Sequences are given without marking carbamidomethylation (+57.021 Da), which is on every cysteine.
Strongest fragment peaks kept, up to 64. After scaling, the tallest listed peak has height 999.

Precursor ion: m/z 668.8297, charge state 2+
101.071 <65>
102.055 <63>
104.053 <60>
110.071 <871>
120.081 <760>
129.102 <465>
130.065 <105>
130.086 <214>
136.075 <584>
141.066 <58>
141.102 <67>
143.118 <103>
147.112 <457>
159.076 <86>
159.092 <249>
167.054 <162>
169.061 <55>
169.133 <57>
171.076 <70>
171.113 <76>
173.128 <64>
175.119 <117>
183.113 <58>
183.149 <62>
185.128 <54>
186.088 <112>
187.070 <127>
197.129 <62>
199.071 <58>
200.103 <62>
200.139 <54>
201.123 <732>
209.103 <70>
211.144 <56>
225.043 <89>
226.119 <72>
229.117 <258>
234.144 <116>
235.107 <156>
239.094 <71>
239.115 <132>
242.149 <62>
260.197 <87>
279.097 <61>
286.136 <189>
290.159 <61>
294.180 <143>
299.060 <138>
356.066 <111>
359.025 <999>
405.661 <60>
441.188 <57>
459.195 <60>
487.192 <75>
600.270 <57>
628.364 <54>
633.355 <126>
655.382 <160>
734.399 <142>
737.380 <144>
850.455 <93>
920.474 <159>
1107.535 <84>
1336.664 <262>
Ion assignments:
m/z 101.071: imm Q
m/z 110.071: imm H
m/z 120.081: imm F
m/z 129.102: y1-H2O
m/z 130.086: y1-NH3
m/z 136.075: imm Y
m/z 147.112: y1
m/z 234.144: y2
m/z 279.097: b2
m/z 459.195: a4
m/z 487.192: b4
m/z 600.270: b5
m/z 737.380: y6
Interpretation: YDAHILQDFSK
Chance of being right: 0.99
Modifications: none
Calculated monoisotopic mass: 1335.6459 Da
Intensity explained: 37%
Backbone bonds with an ion: 5 of 10
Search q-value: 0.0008
Precursor neutral mass: 1335.645 Da

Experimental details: Enzyme used for proteolysis: trypsin. The experiment used Q Exactive as its mass spectrometer. Charge deconvolution was applied to those fragments whose charge was readable.